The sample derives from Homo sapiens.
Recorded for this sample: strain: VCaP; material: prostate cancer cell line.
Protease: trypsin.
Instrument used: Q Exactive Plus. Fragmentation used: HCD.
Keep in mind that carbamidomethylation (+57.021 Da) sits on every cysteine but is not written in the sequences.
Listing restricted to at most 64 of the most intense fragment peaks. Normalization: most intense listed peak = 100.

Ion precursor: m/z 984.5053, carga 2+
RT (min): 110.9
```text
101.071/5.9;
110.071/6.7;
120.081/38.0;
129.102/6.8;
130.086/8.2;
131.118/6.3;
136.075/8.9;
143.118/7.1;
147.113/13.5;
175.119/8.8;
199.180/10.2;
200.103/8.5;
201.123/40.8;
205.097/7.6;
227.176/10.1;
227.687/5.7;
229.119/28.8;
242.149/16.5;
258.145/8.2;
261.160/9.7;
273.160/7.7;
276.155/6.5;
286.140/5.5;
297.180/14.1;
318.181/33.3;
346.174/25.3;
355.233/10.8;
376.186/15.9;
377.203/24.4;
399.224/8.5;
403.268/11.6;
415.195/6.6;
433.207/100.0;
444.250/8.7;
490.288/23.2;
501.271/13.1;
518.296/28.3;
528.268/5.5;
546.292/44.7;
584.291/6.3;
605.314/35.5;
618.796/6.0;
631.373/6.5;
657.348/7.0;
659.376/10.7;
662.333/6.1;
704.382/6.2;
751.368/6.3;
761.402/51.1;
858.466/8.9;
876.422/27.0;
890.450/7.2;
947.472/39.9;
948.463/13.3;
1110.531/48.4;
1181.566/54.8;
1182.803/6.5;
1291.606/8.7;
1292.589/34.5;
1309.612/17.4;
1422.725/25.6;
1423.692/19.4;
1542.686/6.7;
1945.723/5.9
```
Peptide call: DIFGLLQAYADGVDLTEK (very strong)
Modified residues: none | Formula: C89H138N20O30 | Mass error: +3.7 ppm | Share of listed intensity explained: 75% | Backbone bonds with an ion: 16 of 17 | Source protein: Arf-GAP with SH3 domain, ANK repeat and PH domain-containing protein 2 (ASAP2, O43150) | Taxon: Homo sapiens | Measured neutral mass: 1966.996 Da
Peak labels:
immonium Q: 101.071
immonium F: 120.081
y_1-H2O: 129.102
y_1-NH3: 130.086
immonium Y: 136.075
y_1: 147.113
int. LL-CO: 199.180
int. QA: 200.103
a_2: 201.123
int. FG: 205.097
int. LL: 227.176
b_2: 229.119
int. LQ: 242.149
y_2-H2O: 258.145
int. IF: 261.160
y_2: 276.155
int. IFG: 318.181
int. LLQ: 355.233
b_3: 376.186
y_3: 377.203
b_4-H2O: 415.195
b_4: 433.207
y_4: 490.288
a_5: 518.296
b_5: 546.292
y_5: 605.314
b_6: 659.376
y_6: 704.382
y_7: 761.402
b_8: 858.466
y_8: 876.422
y_9: 947.472
y_10: 1110.531
y_11: 1181.566
y_12-H2O: 1291.606
y_12-NH3: 1292.589